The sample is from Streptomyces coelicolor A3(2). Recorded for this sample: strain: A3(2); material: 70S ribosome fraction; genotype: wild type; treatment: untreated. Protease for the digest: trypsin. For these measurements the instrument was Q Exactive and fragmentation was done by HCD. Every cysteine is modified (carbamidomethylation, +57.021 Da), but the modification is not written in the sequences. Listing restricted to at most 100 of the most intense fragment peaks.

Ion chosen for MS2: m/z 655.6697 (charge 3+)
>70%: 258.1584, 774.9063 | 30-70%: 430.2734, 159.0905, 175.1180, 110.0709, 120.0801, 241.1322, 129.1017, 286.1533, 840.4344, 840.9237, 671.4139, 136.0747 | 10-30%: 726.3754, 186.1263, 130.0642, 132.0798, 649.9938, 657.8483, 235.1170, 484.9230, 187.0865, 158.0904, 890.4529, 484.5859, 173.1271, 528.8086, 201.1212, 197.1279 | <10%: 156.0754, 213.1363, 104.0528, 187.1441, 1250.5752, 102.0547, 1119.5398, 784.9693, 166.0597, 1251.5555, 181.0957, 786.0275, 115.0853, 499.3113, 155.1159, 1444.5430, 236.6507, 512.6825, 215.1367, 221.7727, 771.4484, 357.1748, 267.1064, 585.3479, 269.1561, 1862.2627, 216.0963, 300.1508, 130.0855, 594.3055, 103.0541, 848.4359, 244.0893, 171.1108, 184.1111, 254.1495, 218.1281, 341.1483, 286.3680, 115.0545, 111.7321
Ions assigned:
175.1180 → y1 +R
430.2734 → y4 +ALA
528.8086 → y9++
657.8483 → y11++ +EE
726.3754 → y12++ +H
774.9063 → y13++ +P
840.4344 → y14++ +M
286.1533 → b2 +WV
158.0904 → y1-NH3
258.1584 → a2
649.9938 → prec-NH3+++
235.1170 → internal-PH
267.1064 → internal-HE
102.0547 → immonium E
104.0528 → immonium M
110.0709 → immonium H
159.0905 → immonium W
Possible peptides: {"WVMPHEEERLLDALAR": "90%"}
PTMs: none
Formula: C87H137N25O25S
Bond coverage: 7 of 15
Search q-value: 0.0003
From protein: DUF5926 domain-containing protein (SCO3974, Q93J33)
Location: 226-241
Neutral mass: 1963.987 Da
Residues whose order the peaks leave open: W1-V2, E8-D12, A13-A15